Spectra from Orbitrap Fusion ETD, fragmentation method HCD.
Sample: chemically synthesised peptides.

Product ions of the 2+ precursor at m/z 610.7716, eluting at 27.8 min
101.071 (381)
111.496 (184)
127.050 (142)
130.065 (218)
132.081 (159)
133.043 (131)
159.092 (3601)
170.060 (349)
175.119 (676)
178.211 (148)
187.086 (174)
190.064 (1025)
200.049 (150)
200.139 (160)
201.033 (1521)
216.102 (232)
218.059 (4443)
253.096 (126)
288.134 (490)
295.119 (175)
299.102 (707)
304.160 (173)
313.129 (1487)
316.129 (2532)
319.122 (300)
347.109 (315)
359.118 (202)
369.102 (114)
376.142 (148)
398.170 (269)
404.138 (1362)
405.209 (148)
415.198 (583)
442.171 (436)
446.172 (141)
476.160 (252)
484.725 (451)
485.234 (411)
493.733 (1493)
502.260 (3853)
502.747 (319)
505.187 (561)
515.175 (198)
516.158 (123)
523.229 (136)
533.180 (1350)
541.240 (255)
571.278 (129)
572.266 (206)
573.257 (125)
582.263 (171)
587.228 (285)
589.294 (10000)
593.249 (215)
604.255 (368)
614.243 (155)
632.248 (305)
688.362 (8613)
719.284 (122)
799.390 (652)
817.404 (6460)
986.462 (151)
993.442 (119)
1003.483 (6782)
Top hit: GC(cam)WEVSPTER
Match confidence: near certain, 99%
Molecular formula: C51H77N15O18S
Monoisotopic mass: 1219.5292 Da
Observed mass: 1219.529 Da
Peak identities:
mz,ion
133.043,Imm-C(cam)
159.092,Imm-W
175.119,y1
190.064,a2
200.049,b2-H2O
218.059,b2
288.134,int. WE-CO
304.160,y2
316.129,int. WE
376.142,a3
404.138,b3
405.209,y3
415.198,int. WEV
476.160,int. C(cam)WE
485.234,y4-NH3
493.733,y8-NH3++
502.260,y4
505.187,a4
515.175,b4-H2O
533.180,b4
571.278,y5-H2O
572.266,y5-NH3
573.257,y9-H2O++
582.263,y9++
589.294,y5
604.255,a5
614.243,b5-H2O
632.248,b5
688.362,y6
719.284,b6
799.390,y7-H2O
817.404,y7
986.462,y8-NH3
1003.483,y8